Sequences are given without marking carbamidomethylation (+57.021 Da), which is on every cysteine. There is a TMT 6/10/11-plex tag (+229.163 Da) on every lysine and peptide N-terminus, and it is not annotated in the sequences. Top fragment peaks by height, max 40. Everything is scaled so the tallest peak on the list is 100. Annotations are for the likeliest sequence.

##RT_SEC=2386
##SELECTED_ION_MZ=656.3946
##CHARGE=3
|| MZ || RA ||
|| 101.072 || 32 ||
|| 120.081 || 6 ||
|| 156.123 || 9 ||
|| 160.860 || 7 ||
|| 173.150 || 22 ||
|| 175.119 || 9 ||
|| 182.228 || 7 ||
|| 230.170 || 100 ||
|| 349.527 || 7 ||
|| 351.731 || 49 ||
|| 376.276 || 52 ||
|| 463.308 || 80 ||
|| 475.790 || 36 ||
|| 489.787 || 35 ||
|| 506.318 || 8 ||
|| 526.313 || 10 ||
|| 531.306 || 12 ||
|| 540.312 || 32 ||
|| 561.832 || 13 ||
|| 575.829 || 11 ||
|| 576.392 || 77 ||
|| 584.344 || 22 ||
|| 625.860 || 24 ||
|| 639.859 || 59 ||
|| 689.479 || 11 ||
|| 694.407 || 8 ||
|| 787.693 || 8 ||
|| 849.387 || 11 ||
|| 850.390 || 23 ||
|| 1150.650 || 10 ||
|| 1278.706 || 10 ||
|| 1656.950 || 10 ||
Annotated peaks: y1+ +K 376.276, y2+ +S 463.308, y3+ +L 576.392, y4+ +L 689.479, b2++ +KD 351.731, b4++ +FE 489.787, b5++ +T 540.312, b6+ +A 1150.650, b6++ 575.829, b7+ +Q 1278.706, b7++ 639.859, b5-H2O++ 531.306, Imm-Q 101.072, Imm-F 120.081, whole tag 230.170
Best hit: KDFETAQLLSK 99%
Monoisotopic mass: 1966.1708 Da
Precursor error: -4.5 ppm
Share of listed intensity explained: 71%
Neutral mass: 1966.162 Da
Residues the ladder does not order: K1-D2, F3-E4

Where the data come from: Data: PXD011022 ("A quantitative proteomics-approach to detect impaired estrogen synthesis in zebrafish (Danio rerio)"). Organism: Danio rerio. The digest was prepared with trypsin. Acquired on Q Exactive.